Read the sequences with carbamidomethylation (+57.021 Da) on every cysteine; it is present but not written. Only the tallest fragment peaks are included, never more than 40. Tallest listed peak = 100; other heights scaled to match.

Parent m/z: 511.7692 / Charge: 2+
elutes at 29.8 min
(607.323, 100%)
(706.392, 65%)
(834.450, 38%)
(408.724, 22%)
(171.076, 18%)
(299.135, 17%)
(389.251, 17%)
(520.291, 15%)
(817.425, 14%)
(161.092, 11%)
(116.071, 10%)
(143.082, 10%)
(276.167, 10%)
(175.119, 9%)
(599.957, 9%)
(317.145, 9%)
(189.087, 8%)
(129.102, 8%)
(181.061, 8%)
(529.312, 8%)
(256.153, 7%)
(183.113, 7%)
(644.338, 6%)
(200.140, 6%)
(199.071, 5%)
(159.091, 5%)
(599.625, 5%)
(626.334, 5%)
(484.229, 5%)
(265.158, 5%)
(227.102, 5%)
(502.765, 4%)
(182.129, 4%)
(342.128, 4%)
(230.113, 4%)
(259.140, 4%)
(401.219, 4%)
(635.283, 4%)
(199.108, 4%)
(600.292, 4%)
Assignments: 607.323 y5 | 706.392 y6 | 834.450 y7 | 408.724 y7-H2O(2+) | 171.076 b2-H2O | 299.135 b3-H2O | 389.251 y3 | 520.291 y4 | 817.425 y7-NH3 | 161.092 a2 | 276.167 y2 | 175.119 y1 | 317.145 b3 | 189.087 b2 | 502.765 parent-H2O(2+) | 230.113 TQ internal | 259.140 y2-NH3
Candidates, best first:
1. STQVSMLTR, probability 0.99
Molecular formula: C41H75N13O15S | Theoretical neutral mass: 1021.5226 Da | Protein: Vasoactive intestinal polypeptide receptor 1 (VIPR1, P32241) | Neutral mass: 1021.524 Da

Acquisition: The sample is from Homo sapiens. Tandem mass spectra were obtained by HCD.